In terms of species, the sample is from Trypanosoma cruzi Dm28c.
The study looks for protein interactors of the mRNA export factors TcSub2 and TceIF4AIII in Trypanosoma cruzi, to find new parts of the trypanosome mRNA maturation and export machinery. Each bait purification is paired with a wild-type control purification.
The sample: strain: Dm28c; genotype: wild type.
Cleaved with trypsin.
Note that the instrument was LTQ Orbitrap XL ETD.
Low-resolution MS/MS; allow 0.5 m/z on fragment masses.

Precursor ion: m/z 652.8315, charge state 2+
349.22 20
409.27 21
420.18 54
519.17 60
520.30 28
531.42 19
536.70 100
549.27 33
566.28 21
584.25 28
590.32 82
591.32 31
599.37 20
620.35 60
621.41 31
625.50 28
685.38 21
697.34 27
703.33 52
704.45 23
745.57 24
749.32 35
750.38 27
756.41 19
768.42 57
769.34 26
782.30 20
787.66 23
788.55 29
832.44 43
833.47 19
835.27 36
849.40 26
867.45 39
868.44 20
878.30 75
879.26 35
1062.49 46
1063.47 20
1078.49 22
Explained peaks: 590.32 y6 | 519.17 y5 | 420.18 y4 | 703.33 y7 | 1062.49 y10 | 832.44 y8 | 867.45 b8-H2O | 591.32 y6 isotope | 520.30 y5 isotope | 584.25 b5-H2O | 697.34 b6-H2O | 704.45 y7 isotope | 685.38 y7-H2O | 349.22 y3 | 868.44 b8-H2O isotope | 1063.47 y10 isotope | 833.47 y8 isotope
Best hit: EITEELAVADSK (near certain)
Chemical formula: C55H93N13O23
Error: -1.7 ppm
Backbone bonds with an ion: 7 of 11
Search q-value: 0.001
Protein: Nucleolar protein (TCDM_03142, V5BK67)
Location: 64-75
Protein's organism: Trypanosoma cruzi
Observed mass: 1303.648 Da
Order not fixed by the main ion series: E1-I2, T3-E4, D10-K12